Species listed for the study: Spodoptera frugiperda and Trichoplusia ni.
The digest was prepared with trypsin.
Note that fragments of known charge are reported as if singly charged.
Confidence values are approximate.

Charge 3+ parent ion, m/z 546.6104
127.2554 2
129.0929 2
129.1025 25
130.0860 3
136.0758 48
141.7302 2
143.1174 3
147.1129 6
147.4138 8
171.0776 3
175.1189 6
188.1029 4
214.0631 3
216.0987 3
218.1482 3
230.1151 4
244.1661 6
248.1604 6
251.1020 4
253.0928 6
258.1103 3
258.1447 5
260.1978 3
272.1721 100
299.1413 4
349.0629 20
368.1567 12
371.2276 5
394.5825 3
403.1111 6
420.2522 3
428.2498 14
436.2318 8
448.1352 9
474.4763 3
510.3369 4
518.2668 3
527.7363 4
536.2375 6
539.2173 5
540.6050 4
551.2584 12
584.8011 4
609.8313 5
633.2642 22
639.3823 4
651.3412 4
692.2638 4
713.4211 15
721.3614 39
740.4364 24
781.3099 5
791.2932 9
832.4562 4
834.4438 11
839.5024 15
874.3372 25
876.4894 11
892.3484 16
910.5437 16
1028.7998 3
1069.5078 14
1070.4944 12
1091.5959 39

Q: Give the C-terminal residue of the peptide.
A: Lysine [K].

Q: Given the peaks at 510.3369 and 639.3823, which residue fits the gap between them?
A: Observed 129.0454, residue mass 129.0426, matched to glutamate (E).

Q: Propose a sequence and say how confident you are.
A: QEYGSYAVTEHIIK (99%)

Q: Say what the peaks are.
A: imm(Y) at 136.0758; y1-H2O at 129.1025; y6 at 740.4364; b11 2+ at 633.2642; y8 at 910.5437; y7 at 839.5024; int(TEH) at 368.1567; y1 at 147.1129; b7-H2O at 781.3099; y5 at 639.3823; y4 at 510.3369; p-H2O 3+ at 540.6050; a2 at 230.1151; b2 at 258.1103; y7 2+ at 420.2522; y2 at 260.1978; y1-NH3 at 130.0860

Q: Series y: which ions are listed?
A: y1, y2, y4, y5, y6, y7 and y8.

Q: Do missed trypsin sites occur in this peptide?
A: No missed cleavages.

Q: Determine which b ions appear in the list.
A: b2 and b11.